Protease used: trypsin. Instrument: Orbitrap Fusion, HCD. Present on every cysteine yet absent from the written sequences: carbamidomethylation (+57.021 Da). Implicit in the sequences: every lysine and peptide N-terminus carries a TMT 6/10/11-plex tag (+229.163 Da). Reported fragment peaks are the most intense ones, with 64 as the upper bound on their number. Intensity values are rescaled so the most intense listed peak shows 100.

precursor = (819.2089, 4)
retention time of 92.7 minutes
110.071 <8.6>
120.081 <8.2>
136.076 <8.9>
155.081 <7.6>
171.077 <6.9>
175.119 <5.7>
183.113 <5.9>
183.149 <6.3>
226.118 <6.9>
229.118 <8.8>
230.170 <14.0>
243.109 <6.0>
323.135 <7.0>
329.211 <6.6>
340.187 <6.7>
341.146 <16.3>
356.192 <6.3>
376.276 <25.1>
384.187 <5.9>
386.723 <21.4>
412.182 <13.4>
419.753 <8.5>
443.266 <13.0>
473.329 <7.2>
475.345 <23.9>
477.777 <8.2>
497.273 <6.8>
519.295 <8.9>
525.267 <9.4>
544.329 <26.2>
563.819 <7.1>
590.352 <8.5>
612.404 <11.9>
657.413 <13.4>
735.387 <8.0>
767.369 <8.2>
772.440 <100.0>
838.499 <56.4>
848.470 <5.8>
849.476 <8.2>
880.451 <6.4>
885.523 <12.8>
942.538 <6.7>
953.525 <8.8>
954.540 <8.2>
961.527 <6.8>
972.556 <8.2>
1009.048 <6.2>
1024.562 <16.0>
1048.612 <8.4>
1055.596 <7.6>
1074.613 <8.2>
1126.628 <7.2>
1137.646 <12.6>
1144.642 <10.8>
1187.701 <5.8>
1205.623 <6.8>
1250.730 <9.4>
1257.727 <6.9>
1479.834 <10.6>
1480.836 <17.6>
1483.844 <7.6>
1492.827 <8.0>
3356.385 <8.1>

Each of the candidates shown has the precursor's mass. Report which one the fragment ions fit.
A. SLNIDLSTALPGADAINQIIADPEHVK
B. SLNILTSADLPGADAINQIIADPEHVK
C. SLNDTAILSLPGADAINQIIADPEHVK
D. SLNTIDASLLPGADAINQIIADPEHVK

Option: A; peptide: SLNIDLSTALPGADAINQIIADPEHVK. Ion matches (b and y): 18 for A, 15 for B, 14 for C and 14 for D.

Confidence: 0.99
Ions assigned:
| m/z | ion |
|---|---|
| 110.071 | imm. H |
| 155.081 | internal PG |
| 226.118 | internal PGA |
| 229.118 | internal ID |
| 230.170 | tag ion |
| 243.109 | internal NQ |
| 341.146 | internal PGAD |
| 356.192 | internal INQ |
| 376.276 | y1 |
| 412.182 | internal PGADA |
| 419.753 | y5++ |
| 475.345 | y2 |
| 525.267 | internal PGADAI |
| 544.329 | b3 |
| 612.404 | y3 |
| 657.413 | b4 |
| 772.440 | b5 |
| 838.499 | y5 |
| 885.523 | b6 |
| 953.525 | y6 |
| 954.540 | b7-H2O |
| 972.556 | b7 |
| 1009.048 | y17++ |
| 1024.562 | y7 |
| 1055.596 | b8-H2O |
| 1126.628 | b9-H2O |
| 1137.646 | y8 |
| 1144.642 | b9 |
| 1250.730 | y9 |
| 1257.727 | b10 |
| 1492.827 | y11 |